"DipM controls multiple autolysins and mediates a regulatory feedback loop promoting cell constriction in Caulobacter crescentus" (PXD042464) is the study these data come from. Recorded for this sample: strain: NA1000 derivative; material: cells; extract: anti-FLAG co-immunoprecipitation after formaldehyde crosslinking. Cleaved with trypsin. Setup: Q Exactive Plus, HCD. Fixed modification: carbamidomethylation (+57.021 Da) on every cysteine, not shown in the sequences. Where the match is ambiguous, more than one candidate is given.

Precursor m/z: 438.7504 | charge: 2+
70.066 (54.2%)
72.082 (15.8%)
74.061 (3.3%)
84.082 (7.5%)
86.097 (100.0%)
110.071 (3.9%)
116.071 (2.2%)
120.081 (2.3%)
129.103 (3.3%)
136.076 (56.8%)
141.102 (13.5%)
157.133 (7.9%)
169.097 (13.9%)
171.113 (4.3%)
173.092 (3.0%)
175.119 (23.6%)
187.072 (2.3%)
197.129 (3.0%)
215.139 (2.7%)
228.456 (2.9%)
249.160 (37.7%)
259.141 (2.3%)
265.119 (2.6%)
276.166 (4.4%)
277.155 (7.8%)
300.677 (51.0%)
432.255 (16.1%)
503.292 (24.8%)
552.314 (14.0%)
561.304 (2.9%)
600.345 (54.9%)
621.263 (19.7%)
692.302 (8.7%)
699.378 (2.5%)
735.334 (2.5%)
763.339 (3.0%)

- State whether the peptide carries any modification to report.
  The answer is no.

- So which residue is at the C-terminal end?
  Arginine (R)

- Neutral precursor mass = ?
  By the relation M = (m/z − 1.00728) × 2, M is 875.486 Da.

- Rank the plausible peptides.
  IYPAASVR
P(correct): 0.95

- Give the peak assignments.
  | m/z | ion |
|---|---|
| 70.066 | imm. P |
| 72.082 | imm. V |
| 86.097 | imm. L/I |
| 136.076 | imm. Y |
| 141.102 | internal PA-CO |
| 169.097 | internal PA |
| 175.119 | y1 |
| 249.160 | a2 |
| 259.141 | b2-H2O |
| 277.155 | b2 |
| 300.677 | y6(2+) |
| 432.255 | y4 |
| 503.292 | y5 |
| 600.345 | y6 |

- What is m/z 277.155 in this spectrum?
  It is b2 at m/z 277.155: the first 2 residues (IY), charge 1+.

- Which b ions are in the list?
  b2.